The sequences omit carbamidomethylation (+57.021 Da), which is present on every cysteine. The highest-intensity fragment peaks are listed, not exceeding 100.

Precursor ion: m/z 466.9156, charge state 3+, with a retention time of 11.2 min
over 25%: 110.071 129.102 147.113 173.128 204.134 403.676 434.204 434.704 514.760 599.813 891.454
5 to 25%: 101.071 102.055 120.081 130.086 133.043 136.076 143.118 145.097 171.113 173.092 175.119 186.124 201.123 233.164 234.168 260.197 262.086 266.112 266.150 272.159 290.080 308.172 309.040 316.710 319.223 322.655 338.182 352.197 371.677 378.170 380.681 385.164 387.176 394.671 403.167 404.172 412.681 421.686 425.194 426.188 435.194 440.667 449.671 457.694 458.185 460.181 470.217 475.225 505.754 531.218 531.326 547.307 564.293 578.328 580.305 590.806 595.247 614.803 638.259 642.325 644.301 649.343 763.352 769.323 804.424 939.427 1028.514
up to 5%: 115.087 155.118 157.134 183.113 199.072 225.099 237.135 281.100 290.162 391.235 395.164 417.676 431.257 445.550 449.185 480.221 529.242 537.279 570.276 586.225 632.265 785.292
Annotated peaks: 147.113: y1 +K, 260.197: y2 +L, 531.326: y4 +RD, 804.424: y7 +SAD, 891.454: y8 +S, 1028.514: y9 +H, 514.760: y9^2, 564.293: y10^2 +V, 599.813: y11^2 +A, 649.343: y12^2 +V, 201.123: b2 +TV, 272.159: b3 +A, 570.276: b11^2, 129.102: y1-H2O, 130.086: y1-NH3, 505.754: y9-H2O^2, 590.806: y11-H2O^2, 183.113: b2-H2O, 173.128: a2, 308.172: int. AVH, 110.071: imm. H
Sequences that fit:
1. TVAVHSSADRDLK (prob. 0.99)
Mods: none
Formula: C58H99N19O21
Precursor error: -0.9 ppm
Explained intensity: 38%
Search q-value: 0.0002
Neutral mass: 1397.725 Da

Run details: The protein sample was treated with trypsin for digestion. Fragmentation was carried out by HCD, with Orbitrap Exploris 480 as the instrument.